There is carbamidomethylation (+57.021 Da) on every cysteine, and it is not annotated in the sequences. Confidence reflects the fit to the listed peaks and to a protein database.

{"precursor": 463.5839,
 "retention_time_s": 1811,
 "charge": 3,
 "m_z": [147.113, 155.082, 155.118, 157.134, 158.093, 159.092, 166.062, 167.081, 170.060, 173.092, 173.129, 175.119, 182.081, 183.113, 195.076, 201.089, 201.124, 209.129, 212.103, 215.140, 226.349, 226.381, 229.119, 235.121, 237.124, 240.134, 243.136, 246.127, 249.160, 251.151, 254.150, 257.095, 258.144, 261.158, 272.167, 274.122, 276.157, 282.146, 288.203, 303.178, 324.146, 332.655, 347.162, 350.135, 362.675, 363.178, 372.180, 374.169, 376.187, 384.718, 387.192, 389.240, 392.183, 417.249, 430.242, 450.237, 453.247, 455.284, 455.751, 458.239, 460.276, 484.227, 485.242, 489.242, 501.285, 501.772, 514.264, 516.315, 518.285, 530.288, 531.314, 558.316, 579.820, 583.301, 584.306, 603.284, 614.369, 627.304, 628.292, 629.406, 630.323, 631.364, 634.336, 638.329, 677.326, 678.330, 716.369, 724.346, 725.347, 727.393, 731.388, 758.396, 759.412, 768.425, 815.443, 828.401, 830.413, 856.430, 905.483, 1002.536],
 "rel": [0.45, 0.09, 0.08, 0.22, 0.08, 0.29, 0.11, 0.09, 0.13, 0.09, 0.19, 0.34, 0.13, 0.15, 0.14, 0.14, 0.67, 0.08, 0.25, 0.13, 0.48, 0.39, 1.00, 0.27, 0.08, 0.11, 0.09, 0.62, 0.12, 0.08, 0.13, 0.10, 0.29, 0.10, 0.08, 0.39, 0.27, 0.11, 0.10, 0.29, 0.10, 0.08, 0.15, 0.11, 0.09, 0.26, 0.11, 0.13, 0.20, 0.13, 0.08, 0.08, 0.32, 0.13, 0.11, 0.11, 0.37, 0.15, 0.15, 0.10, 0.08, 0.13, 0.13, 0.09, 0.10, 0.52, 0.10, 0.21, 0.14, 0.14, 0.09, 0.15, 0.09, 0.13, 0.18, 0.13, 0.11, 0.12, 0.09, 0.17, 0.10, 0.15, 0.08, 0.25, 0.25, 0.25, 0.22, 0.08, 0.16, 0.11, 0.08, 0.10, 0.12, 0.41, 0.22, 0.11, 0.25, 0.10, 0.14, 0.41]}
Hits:
1) LCLPHHILEEK (99%)
Modified residues: only the fixed ones | Error: +1.2 ppm | Share of listed intensity explained: 27% | Cleavages seen: 9 of 10 | Source protein: Isoform 2 of Leucine-rich repeat and calponin homology domain-containing protein 1 (LRCH1, Q9Y2L9-2) | Residues the ladder does not order: L8-E9
Assigned peaks:
147.113	y1
276.157	y2
518.285	y4
631.364	y5
768.425	y6
384.718	y6²⁺
905.483	y7
453.247	y7²⁺
1002.536	y8
501.772	y8²⁺
558.316	y9²⁺
638.329	y10²⁺
274.122	b2
258.144	y2-H2O
387.192	y3-H2O
246.127	a2
372.180	int. PHH
727.393	int. PHHILE

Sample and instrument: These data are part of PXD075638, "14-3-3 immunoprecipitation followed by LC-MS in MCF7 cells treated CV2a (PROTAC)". Organism: Homo sapiens. Sample details: strain: MCF7; material: cells; extract: pan-14-3-3 immunoprecipitation. Proteolysis was carried out with trypsin. MS/MS on Orbitrap Exploris 480, fragmentation by HCD.